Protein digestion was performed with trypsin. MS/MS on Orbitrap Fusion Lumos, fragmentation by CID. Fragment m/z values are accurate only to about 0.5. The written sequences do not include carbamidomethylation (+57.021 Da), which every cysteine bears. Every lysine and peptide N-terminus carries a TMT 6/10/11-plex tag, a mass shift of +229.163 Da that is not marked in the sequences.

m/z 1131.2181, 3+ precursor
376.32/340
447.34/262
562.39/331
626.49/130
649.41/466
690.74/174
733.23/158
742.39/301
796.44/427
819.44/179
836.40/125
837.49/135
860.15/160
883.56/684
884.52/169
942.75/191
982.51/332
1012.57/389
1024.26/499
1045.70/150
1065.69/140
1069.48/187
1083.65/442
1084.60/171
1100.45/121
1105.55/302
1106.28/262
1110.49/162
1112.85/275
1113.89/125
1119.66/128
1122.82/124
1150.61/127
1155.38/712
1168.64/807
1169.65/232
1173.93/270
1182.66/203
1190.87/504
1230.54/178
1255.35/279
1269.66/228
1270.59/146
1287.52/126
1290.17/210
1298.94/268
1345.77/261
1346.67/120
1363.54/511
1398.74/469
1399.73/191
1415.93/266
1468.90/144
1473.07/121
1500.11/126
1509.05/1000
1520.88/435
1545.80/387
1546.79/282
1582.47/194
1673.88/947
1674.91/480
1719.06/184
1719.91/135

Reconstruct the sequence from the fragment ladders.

The precursor sits at m/z 1131.2181 with charge 3+, so the neutral mass is 3390.632 Da.

The y series goes from the C-terminus, and its starting value is water plus a proton (19.018):
y1 376.32: +357.30 = K(+229.16)
y2 447.34: +71.02 = A
y4 649.41: +202.07 = a gap, perhaps A + M, or D + S, or T + T
y5 796.44: +147.03 = F
y6 883.56: +87.12 = S
y7 1012.57: +129.01 = E
y8 1083.65: +71.08 = A
y9 1182.66: +99.01 = V
y10 1345.77: +163.11 = Y
y? 1719.06: +373.29 = a gap, not read here
What is left from the last y ion to MH+: 1672.58 = a gap, not read here

Take a proton (1.007) as the start and read the b series from the N-terminus:
b? 819.44: +818.43 = a gap, not read here
b? 982.51: +163.07 = Y
b? 1069.48: +86.97 = S
b? 1168.64: +99.16 = V
b? 1269.66: +101.02 = T
b? 1398.74: +129.08 = E
b? 1545.80: +147.06 = F
b? 1673.88: +128.08 = Q

Partial sequence: <818.43>YSVTEFQ<373.29>YVAESF<202.07>AK.

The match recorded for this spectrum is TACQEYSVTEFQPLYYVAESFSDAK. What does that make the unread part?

818.43 Da is (tmt)-TAC(cam)QE, whose residues add up to 818.380.
373.29 Da is PLY, whose residues add up to 373.200.
202.07 Da is SD, whose residues add up to 202.059.
Its calculated mass is 3390.637 Da, and the precursor gives 3390.632.

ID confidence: 99%
Interpreted peaks: {"y1": 376.32, "y2": 447.34, "y4": 649.41, "y5": 796.44, "y6": 883.56, "y7": 1012.57, "y8": 1083.65, "y9": 1182.66, "y10": 1345.77, "y13": 1719.06, "y13^2+": 860.15, "y17^2+": 1112.85, "y20^2+": 1287.52, "b5": 819.44, "b6": 982.51, "b7": 1069.48, "b8": 1168.64, "b9": 1269.66, "b10": 1398.74, "b11": 1545.80, "b12": 1673.88, "b12^2+": 837.49, "b14^2+": 942.75, "b15^2+": 1024.26, "b16^2+": 1105.55, "b17^2+": 1155.38, "b18^2+": 1190.87, "b19^2+": 1255.35, "b20^2+": 1298.94, "b24^2+": 1509.05, "y8-18": 1065.69, "b8-18": 1150.61, "y3 or b3": 562.39, "y22^2+ or b22^2+": 1415.93, "y6 M+1": 884.52, "y8 M+1": 1084.60, "b8 M+1": 1169.65, "b9 M+1": 1270.59, "y10 M+1": 1346.67, "b10 M+1": 1399.73, "b11 M+1": 1546.79, "b12 M+1": 1674.91, "y13 M+1": 1719.91}